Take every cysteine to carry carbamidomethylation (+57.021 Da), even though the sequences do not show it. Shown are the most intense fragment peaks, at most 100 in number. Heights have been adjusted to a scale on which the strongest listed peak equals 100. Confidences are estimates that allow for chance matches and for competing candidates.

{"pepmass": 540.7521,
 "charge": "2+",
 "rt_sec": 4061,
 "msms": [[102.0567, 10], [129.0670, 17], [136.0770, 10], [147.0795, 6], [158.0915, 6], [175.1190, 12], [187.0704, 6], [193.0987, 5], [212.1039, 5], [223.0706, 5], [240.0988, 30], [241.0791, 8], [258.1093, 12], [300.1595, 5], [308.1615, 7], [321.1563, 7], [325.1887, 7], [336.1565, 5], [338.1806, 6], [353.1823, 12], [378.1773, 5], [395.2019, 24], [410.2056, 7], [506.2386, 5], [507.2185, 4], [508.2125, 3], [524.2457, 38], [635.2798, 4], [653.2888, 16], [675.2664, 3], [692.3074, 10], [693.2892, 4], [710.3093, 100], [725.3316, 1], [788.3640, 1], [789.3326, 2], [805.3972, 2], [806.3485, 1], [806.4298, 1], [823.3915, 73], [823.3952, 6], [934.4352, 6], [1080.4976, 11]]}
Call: EQLGEEGYR (secure)
Chemical formula: C45H69N13O18; Theoretical neutral mass: 1079.4884 Da; Precursor mass error: +1.2 ppm; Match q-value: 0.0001; Neutral mass: 1079.490 Da; Residues the ladder does not order: E1-Q2
Peak identities: 102.0567 (a1+), 136.0770 (imm Y), 158.0915 (y1-NH3+), 175.1190 (y1+), 187.0704 (int GE), 240.0988 (b2-H2O+), 241.0791 (b2-NH3+), 258.1093 (b2+), 321.1563 (y2-NH3+), 338.1806 (y2+), 353.1823 (b3-H2O+), 378.1773 (y3-NH3+), 395.2019 (y3+), 410.2056 (b4-H2O+), 506.2386 (y4-H2O+), 507.2185 (y4-NH3+), 524.2457 (y4+), 635.2798 (y5-H2O+), 653.2888 (y5+), 693.2892 (y6-NH3+), 710.3093 (y6+), 823.3952 (y7+), 1080.4976 (precursor+)

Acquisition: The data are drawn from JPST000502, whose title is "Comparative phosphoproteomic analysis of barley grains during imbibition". The proteins were cleaved with trypsin. MS/MS acquired on TripleTOF 5600.